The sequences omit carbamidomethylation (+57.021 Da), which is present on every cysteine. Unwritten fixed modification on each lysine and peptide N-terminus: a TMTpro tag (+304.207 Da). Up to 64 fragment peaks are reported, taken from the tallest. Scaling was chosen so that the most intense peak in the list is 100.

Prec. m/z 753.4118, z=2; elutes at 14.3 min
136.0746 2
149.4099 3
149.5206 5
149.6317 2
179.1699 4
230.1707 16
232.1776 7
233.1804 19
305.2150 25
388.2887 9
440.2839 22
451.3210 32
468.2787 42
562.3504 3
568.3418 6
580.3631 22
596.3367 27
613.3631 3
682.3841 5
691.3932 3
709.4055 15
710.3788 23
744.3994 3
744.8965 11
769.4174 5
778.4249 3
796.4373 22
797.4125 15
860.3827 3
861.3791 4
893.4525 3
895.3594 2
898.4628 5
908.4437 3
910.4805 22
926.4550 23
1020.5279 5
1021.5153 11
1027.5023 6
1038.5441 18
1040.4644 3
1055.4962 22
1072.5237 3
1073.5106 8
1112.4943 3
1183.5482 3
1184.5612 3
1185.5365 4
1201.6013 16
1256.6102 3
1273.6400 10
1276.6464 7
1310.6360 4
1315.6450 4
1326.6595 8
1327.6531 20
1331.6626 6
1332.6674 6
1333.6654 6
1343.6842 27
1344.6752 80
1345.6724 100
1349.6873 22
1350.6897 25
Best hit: YQNSEEK, probability 0.99
Formula: C53[13C]14H106N12[15N]4O22 | Explained intensity: 47% | Bonds covered: 6 of 6 | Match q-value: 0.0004 | Source protein: Shootin-1 (SHTN1, A0MZ66) | Precursor neutral mass: 1504.809 Da
Peaks accounted for:
y(1) 451.3210
y(2) 580.3631
y(3) 709.4055
y(4) 796.4373
y(5) 910.4805
y(6) 1038.5441
b(1) 468.2787
b(2) 596.3367
b(3) 710.3788
b(4) 797.4125
b(5) 926.4550
b(6) 1055.4962
y(2)-H2O 562.3504
y(3)-H2O 691.3932
y(4)-H2O 778.4249
y(5)-NH3 893.4525
y(6)-H2O 1020.5279
y(6)-NH3 1021.5153
b(5)-H2O 908.4437
a(1) 440.2839
a(2) 568.3418
a(3) 682.3841
a(4) 769.4174
a(5) 898.4628
a(6) 1027.5023
precursor-H2O 2+ 744.3994
precursor-NH3 2+ 744.8965
imm(Y) 136.0746
intact tag 305.2150

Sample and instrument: Sample from Homo sapiens. Conditions of this sample: material: cells. The peptides result from digestion with trypsin. Fragmented using HCD.